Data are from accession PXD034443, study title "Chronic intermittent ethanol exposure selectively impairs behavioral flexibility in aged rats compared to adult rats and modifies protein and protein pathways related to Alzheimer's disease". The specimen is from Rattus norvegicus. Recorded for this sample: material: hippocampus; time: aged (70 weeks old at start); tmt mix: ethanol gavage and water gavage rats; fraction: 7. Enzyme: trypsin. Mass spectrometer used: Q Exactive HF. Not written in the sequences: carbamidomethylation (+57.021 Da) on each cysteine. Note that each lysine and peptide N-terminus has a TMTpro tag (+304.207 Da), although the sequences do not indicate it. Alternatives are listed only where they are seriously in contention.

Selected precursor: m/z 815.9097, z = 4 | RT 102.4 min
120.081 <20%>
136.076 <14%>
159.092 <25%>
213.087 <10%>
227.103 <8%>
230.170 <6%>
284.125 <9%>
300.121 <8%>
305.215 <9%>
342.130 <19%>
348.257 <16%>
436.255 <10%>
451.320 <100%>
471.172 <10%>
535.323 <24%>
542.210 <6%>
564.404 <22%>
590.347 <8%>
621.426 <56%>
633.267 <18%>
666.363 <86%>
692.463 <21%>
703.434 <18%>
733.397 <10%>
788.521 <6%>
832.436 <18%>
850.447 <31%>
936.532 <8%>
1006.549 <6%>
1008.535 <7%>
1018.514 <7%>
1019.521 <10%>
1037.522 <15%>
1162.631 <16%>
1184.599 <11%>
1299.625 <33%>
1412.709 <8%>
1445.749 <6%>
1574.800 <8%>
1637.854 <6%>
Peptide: MVMPSWFDLM[+15.9949]GLSPDAPEDEAGIK (90%)
Mods: oxidation on M10
Elemental formula: C133[13C]14H228N28[15N]4O44S3
Precursor mass error: -0.1 ppm
Explained intensity: 75%
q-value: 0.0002
Protein match: Acyl-protein thioesterase 2 (Lypla2, Q9QYL8)
Residues: 70-93
Species: Rattus norvegicus
Observed mass: 3259.610 Da
Order not fixed by the main ion series: P4-S5, W6-S13, P14-A16, P17-E18, D19-E20
Peak annotations: 451.320 [y1] | 564.404 [y2] | 621.426 [y3] | 692.463 [y4] | 936.532 [y6] | 1162.631 [y8] | 1445.749 [y11] | 436.255 [b1] | 535.323 [b2] | 666.363 [b3] | 850.447 [b5] | 832.436 [b5-H2O] | 1018.514 [b6-H2O] | 213.087 [int PD] | 227.103 [int PE] | 284.125 [int PDA] | 300.121 [int SPD] | 342.130 [int PED] | 471.172 [int PEDE] | 542.210 [int PEDEA] | 633.267 [int PSWFD] | 120.081 [imm(F)] | 159.092 [imm(W)] | 305.215 [intact tag]